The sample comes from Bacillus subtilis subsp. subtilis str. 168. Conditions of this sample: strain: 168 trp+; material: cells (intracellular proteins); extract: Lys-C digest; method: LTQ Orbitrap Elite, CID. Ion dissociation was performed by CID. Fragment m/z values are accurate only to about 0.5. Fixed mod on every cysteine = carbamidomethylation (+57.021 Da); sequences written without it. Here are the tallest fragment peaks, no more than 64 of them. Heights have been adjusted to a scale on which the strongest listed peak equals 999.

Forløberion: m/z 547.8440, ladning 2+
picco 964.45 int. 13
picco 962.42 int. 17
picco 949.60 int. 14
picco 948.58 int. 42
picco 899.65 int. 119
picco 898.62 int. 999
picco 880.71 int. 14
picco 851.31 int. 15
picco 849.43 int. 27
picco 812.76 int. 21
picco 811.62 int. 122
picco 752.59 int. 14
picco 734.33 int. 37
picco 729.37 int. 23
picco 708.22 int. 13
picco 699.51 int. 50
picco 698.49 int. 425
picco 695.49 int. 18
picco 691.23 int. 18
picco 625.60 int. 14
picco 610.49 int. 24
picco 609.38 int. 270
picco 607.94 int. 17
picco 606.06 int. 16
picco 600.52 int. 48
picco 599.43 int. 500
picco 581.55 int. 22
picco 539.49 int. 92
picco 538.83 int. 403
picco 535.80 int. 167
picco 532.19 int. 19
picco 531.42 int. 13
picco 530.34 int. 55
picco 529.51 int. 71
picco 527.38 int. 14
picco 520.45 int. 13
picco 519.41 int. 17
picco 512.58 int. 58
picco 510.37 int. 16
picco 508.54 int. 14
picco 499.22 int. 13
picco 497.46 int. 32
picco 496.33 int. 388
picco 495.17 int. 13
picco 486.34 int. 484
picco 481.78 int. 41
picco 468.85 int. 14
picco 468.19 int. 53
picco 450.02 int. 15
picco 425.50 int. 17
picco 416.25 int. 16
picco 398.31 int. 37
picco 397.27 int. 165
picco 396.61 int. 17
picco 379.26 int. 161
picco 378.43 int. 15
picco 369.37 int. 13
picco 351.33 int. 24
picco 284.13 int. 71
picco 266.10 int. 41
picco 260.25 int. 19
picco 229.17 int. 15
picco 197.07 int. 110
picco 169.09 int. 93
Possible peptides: {"(+26)-AVSLVLPELK": "fairly confident"}
Modified residues: an acetaldehyde adduct on the N-terminus | Calculated mass: 1093.6747 Da | Intensity explained: 81% | Bond coverage: 6 of 9 | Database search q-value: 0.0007 | Order taken from the database: A1-V2, P7-L9
Ions assigned: 898.62 is y_8, 599.43 is y_5, 486.34 is y_4, 698.49 is y_6, 538.83 is precursor-H2O²⁺, 496.33 is b_5, 609.38 is b_6, 397.27 is b_4, 379.26 is b_4-H2O, 811.62 is y_7, 899.65 is y_8 iso1, 197.07 is b_2, 169.09 is a_2, 284.13 is b_3, 699.51 is y_6 iso1, 600.52 is y_5 iso1, 948.58 is b_9, 266.10 is b_3-H2O, 398.31 is b_4 iso1, 497.46 is b_5 iso1, 610.49 is b_6 iso1, 812.76 is y_7 iso1, 949.60 is b_9 iso1